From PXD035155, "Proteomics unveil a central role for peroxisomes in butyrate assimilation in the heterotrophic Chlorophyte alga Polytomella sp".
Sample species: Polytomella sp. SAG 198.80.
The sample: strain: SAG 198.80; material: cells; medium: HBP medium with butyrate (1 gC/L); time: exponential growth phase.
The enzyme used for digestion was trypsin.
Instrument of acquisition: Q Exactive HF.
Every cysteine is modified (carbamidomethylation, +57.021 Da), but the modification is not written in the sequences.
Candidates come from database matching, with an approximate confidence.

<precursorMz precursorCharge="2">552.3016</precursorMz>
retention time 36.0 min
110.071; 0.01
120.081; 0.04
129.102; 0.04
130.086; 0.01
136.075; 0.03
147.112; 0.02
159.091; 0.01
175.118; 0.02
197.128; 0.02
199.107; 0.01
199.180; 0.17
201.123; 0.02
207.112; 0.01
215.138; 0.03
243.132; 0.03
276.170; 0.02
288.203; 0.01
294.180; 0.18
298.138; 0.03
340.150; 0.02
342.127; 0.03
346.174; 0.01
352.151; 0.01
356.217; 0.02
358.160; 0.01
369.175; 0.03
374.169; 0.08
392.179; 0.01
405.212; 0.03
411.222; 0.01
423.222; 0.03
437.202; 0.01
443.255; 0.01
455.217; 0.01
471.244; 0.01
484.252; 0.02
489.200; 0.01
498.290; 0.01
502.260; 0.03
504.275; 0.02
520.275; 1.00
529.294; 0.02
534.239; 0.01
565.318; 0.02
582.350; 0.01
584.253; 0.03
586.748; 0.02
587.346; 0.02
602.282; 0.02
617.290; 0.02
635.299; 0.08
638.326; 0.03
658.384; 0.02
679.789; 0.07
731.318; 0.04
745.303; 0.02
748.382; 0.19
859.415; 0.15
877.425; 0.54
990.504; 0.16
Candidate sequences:
- LLELDPEFK	0.99
Chemical formula: C52H82N10O16; Error: -2.2 ppm; Matched intensity: 81%; Backbone bonds with an ion: 8 of 8; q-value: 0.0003; Source protein: CobW/HypB/UreG nucleotide-binding domain-containing protein (PPAR00522_LOCUS112, A0A7S0ULM0); Position in protein: 219-227; Observed mass: 1102.589 Da; Order not shown by the fragments: none
What each peak is: 120.08 (imm F); 129.10 (y1-H2O); 130.09 (y1-NH3); 147.11 (y1); 199.18 (a2); 215.14 (internal LE-CO); 243.13 (internal LE); 276.17 (y2-H2O); 294.18 (y2); 340.15 (internal ELD-H2O); 342.13 (internal DPE); 356.22 (b3); 358.16 (internal ELD); 374.17 (internal PEF); 405.21 (y3-H2O); 423.22 (y3); 471.24 (internal LELD); 502.26 (y4-H2O); 520.28 (y4); 617.29 (y5-H2O); 635.30 (y5); 748.38 (y6); 859.42 (y7-H2O); 877.43 (y7); 990.50 (y8)